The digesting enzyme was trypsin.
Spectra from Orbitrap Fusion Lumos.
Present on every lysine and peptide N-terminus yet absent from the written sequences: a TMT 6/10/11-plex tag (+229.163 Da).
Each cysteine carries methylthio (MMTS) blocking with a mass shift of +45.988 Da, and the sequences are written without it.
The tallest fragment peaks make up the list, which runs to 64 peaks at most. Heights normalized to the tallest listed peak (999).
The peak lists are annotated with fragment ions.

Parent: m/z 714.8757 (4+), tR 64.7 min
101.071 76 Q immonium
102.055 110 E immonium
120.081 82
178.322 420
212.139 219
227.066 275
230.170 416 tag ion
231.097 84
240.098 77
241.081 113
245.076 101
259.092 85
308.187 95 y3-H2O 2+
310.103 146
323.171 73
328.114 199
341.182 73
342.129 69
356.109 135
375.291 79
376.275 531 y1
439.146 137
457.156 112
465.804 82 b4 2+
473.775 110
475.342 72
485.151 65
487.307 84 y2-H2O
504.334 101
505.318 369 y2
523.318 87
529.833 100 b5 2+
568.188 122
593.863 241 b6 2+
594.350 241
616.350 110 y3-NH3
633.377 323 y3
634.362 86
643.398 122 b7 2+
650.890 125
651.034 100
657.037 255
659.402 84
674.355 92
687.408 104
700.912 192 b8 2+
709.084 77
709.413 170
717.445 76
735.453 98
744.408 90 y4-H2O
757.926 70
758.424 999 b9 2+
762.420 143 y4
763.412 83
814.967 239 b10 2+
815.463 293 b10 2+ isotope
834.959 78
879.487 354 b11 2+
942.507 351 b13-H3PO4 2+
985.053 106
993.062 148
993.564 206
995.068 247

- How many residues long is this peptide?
  The peptide is 18 residues long.

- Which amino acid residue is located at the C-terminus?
  Lysine, K.

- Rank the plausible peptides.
  TKLEQQVDDLEGS(+79.97)LEQEK (0.99)

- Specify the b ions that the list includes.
  b4, b5, b6, b7, b8, b9, b10 and b11.

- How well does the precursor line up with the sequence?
  Computed m/z 714.8766, giving -1.3 ppm error.